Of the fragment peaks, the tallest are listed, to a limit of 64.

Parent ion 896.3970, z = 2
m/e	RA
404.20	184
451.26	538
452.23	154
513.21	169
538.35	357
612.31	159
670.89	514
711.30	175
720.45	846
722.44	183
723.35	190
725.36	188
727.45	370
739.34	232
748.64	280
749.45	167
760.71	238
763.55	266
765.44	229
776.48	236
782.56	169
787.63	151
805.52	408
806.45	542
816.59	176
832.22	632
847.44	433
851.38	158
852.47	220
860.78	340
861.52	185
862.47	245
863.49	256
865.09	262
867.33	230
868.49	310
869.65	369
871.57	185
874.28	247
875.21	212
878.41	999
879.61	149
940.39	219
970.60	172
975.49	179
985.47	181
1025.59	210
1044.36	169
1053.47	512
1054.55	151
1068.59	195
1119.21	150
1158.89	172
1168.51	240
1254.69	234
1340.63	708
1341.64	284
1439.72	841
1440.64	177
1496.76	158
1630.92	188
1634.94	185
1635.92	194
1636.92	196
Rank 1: [TMTpro]-VC[Carbamidomethyl]YYYDGDVGNY
Estimated confidence: probable
PTMs: a TMTpro tag on the N-terminus and carbamidomethylation on C2 | Formula: C75[13C]7H111N15[15N]2O26S | Calculated monoisotopic mass: 1790.7782 Da | Error: +0.7 ppm | Explained intensity: 24% | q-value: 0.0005 | Source protein: Histone deacetylase 1 (HDAC1, Q13547) | Location: 11-22 | Species: Homo sapiens | Precursor neutral mass: 1790.779 Da
Labelled peaks:
- y4+, 452.23
- y7+ +DGD, 739.34
- b1+ +[TMTpro]-V, 404.20
- b3+ +C[Carbamidomethyl]Y, 727.45
- b5+ +YY, 1053.47
- b6+ +D, 1168.51
- b8+ +GD, 1340.63
- b9+ +V, 1439.72
- b10+ +G, 1496.76
- a4+, 862.47
- a5+, 1025.59
- b5+ iso1, 1054.55
- b8+ iso1, 1341.64
- b9+ iso1, 1440.64

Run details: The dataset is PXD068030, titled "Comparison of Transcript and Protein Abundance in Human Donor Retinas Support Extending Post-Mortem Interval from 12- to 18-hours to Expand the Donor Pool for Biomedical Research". Species sampled: Homo sapiens. Recorded for this sample: material: retina (macular punch inferior to fovea); mixed in multiplex: post-mortem interval 12 h and 18 h, 7 donors; fraction: high pH fraction 21% acetonitrile. Protease for the digest: trypsin. Data were collected with CID fragmentation on Orbitrap Eclipse. The fragment scans are low resolution (about ±0.5 m/z).